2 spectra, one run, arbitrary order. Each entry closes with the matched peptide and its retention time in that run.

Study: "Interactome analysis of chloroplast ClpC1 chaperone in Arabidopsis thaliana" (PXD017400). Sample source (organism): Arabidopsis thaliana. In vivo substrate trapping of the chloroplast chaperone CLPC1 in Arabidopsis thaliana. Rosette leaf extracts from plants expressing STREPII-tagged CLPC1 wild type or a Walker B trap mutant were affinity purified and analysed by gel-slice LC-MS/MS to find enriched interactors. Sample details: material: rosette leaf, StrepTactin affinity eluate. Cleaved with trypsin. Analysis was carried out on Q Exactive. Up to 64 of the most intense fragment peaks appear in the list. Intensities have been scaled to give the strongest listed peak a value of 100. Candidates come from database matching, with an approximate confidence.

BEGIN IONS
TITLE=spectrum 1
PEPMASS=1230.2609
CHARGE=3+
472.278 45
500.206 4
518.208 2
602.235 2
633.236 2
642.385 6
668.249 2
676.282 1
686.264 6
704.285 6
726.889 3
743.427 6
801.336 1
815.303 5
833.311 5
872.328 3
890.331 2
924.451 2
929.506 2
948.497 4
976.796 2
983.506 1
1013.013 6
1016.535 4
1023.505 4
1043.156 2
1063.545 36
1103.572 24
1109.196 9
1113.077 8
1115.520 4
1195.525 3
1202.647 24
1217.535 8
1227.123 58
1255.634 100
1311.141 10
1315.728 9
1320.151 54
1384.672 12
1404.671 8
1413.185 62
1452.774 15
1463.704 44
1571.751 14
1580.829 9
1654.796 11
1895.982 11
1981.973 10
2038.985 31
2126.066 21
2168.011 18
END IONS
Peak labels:
mz,ion
472.28,y4
642.39,y6
743.43,y7
929.51,y8
1016.54,y9
1103.57,y10
1202.65,y11
1315.73,y12
1452.77,y13
726.89,y13^2+
1580.83,y14
1895.98,y17
948.50,y17^2+
1013.01,y18^2+
2126.07,y19
1063.55,y19^2+
1113.08,y20^2+
1227.12,y22^2+
1255.63,y23^2+
1320.15,y24^2+
1384.67,y25^2+
1413.19,y26^2+
1463.70,y27^2+
1571.75,y29^2+
1311.14,y24-H2O^2+
1404.67,y26-NH3^2+
Hits:
1. MSKAESETGEEGPMVTESDIQHIVSSWTGIPVEK - 0.90
RT: 49.1 min

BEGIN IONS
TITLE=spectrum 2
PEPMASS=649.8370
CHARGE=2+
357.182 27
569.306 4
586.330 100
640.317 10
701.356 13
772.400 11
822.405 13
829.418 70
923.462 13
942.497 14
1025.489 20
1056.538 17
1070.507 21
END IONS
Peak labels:
mz,ion
586.33,y5
701.36,y6
772.40,y7
829.42,y8
942.50,y9
1056.54,y10
357.18,b3
569.31,y5-NH3
Hits:
1. LENLGADPSNIR - 0.99
RT: 27.9 min